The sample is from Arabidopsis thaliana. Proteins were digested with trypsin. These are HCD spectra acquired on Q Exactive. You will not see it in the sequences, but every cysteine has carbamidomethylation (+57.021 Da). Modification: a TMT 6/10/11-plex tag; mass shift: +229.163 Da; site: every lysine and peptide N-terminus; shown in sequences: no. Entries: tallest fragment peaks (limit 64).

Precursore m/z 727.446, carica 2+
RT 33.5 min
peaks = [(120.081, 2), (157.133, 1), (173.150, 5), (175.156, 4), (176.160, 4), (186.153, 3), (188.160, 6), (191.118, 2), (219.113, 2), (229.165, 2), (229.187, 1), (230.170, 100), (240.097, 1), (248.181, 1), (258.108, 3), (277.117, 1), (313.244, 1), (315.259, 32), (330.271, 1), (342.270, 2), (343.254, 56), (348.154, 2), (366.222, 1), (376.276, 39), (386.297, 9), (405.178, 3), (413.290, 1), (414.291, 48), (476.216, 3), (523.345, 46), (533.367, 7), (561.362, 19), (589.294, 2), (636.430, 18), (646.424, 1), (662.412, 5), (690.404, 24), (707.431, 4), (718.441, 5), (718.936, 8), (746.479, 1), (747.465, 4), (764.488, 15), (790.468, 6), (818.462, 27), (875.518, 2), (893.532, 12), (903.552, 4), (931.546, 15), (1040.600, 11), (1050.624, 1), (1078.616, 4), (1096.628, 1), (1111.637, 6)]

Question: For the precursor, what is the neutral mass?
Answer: 1452.877 Da [(m/z − 1.00728) × 2].

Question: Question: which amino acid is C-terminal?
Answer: Lysine (K).

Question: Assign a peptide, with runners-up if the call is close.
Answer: LAFEQIFK (99%)

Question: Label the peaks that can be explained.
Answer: 376.276 is y1 | 523.345 is y2 | 636.430 is y3 | 764.488 is y4 | 893.532 is y5 | 1040.600 is y6 | 1111.637 is y7 | 343.254 is b1 | 414.291 is b2 | 561.362 is b3 | 690.404 is b4 | 818.462 is b5 | 931.546 is b6 | 1078.616 is b7 | 746.479 is y4-18 | 747.465 is y4-17 | 875.518 is y5-18 | 315.259 is a1 | 386.297 is a2 | 533.367 is a3 | 662.412 is a4 | 790.468 is a5 | 903.552 is a6 | 1050.624 is a7 | 718.441 is prec-18^2+ | 718.936 is prec-17^2+ | 191.118 is internal-AF-28 | 219.113 is internal-AF | 240.097 is internal-EQ-18 | 258.108 is internal-EQ | 277.117 is internal-FE | 348.154 is internal-AFE | 405.178 is internal-FEQ | 476.216 is internal-AFEQ | 120.081 is immonium F | 230.170 is whole tag